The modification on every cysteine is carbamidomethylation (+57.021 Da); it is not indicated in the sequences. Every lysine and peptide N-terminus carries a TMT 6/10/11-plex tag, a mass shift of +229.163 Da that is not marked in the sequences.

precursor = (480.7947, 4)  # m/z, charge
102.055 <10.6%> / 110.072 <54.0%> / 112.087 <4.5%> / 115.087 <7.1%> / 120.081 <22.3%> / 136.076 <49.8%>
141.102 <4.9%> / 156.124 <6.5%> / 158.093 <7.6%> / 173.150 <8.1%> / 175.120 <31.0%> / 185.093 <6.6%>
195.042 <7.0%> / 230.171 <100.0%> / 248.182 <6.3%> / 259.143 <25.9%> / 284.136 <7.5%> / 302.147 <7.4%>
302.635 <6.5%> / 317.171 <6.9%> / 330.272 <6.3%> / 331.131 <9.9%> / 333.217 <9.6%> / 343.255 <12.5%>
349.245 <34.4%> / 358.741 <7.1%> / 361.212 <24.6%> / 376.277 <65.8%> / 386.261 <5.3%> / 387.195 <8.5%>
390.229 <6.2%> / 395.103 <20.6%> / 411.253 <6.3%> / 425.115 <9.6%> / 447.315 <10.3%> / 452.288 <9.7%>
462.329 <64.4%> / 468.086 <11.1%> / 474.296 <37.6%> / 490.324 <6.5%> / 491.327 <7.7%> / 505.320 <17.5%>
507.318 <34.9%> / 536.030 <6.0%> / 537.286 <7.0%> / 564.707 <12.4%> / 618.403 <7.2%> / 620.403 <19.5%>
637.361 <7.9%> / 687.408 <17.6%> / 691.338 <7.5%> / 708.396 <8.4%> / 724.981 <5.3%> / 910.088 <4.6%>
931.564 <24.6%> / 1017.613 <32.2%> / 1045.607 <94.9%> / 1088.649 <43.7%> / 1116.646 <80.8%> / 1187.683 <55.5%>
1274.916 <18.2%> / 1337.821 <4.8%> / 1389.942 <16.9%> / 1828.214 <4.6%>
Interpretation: KETNNAAIIMK (very strong, 99%)
PTMs: only the fixed ones
Formula: C76[13C]12H153N18[15N]3O23S
Error: +0.7 ppm
Bonds covered: 8 of 10
Precursor neutral mass: 1919.150 Da
What each peak is:
- y(1), 376.277
- y(2), 507.318
- y(3), 620.403
- b(2)^2, 358.741
- b(4), 931.564
- b(5), 1045.607
- b(6), 1116.646
- b(7), 1187.683
- a(5), 1017.613
- a(6), 1088.649
- imm. E, 102.055
- whole tag, 230.171

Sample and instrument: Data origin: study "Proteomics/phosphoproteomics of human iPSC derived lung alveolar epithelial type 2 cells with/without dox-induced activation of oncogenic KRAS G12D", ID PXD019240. The sample derives from Homo sapiens. The sample: strain: iPSC line with NKX2-1 GFP and SFTPC tdTomato reporters; material: iPSC-derived alveolar epithelial type 2 cells; genotype: doxycycline-inducible KRAS G12D in AAVS1; extract: whole proteome; tmt mix: doxycycline vs vehicle. Proteolytic enzyme: trypsin. The instrument used was Q Exactive HF-X. Processing: isotope clusters collapsed and converted to charge 1; other peaks left as measured.